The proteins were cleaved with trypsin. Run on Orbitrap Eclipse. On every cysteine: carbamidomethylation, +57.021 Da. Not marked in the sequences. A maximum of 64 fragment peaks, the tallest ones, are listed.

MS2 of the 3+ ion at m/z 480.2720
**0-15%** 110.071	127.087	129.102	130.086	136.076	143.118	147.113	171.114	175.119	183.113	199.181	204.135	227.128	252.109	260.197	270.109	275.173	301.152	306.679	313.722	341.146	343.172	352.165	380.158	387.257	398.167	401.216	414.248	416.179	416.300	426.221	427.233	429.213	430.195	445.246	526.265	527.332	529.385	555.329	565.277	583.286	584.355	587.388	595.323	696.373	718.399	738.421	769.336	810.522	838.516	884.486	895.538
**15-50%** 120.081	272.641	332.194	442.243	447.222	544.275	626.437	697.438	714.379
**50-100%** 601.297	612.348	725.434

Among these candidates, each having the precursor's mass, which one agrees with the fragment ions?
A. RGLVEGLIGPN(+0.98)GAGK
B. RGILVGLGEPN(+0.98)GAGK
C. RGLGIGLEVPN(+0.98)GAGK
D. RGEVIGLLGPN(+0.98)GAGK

Answer D: RGEVIGLLGPN(+0.98)GAGK. Totals of matched b and y ions: 17 for A, 8 for B, 8 for C and 19 for D.

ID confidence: secure
Labelled peaks: 147.113 y1, 204.135 y2, 275.173 y3, 332.194 y4, 447.222 y5, 544.275 y6, 272.641 y6++, 601.297 y7, 301.152 y7++, 714.379 y8, 884.486 y10, 343.172 b3, 442.243 b4, 555.329 b5, 612.348 b6, 306.679 b6++, 725.434 b7, 838.516 b8, 895.538 b9, 129.102 y1-H2O, 130.086 y1-NH3, 430.195 y5-NH3, 595.323 b6-NH3, 414.248 a4, 527.332 a5, 584.355 a6, 697.438 a7, 810.522 a8, 143.118 internal IG-CO, 171.114 internal IG, 270.109 internal GPN(+0.98), 341.146 internal PN(+0.98)GA, 398.167 internal PN(+0.98)GAG